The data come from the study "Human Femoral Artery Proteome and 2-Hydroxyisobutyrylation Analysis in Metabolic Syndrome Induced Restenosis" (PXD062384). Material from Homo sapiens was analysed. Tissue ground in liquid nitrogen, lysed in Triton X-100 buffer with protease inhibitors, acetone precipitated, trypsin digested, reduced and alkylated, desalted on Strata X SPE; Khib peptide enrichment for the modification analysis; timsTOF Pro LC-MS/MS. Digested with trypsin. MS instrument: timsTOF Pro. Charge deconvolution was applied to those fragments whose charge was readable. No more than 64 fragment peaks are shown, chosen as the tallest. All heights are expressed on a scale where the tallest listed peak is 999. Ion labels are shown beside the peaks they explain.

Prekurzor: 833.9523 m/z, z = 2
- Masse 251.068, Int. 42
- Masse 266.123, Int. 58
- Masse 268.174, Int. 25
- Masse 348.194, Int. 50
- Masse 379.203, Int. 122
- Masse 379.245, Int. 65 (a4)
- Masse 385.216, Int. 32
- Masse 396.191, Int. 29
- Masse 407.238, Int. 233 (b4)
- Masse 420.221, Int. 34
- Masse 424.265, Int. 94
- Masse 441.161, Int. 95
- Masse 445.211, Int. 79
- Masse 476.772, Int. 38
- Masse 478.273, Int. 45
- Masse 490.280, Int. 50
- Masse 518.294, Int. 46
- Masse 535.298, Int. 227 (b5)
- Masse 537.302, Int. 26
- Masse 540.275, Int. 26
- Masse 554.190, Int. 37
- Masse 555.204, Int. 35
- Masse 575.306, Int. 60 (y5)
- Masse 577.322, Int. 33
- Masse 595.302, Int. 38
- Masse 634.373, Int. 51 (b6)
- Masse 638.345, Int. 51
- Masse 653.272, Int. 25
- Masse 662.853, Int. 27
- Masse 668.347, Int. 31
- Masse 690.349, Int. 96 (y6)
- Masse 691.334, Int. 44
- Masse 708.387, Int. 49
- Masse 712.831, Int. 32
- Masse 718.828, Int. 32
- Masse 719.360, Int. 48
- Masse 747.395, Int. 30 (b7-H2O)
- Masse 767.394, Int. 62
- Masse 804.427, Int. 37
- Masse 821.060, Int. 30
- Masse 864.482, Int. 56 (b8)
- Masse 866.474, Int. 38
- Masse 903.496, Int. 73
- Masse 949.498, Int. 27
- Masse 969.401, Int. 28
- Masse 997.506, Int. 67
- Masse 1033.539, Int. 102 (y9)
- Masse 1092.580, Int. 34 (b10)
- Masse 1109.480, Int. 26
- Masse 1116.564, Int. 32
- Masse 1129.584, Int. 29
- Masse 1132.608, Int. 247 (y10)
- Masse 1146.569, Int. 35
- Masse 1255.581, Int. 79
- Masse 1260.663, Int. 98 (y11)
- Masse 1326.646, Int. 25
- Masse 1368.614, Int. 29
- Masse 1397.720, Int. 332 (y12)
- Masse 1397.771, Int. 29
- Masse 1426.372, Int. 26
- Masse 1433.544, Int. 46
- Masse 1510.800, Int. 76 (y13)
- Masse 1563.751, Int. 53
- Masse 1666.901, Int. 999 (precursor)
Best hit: GVLHQVMVLDSEALR
Certainty: 99%
Mods: none
Precursor mass error: +1.7 ppm
Share of listed intensity explained: 56%
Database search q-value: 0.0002
From protein: DnaJ homolog subfamily C member 11 (DNAJC11, Q9NVH1)
Position in protein: 533-547
Neutral mass: 1665.890 Da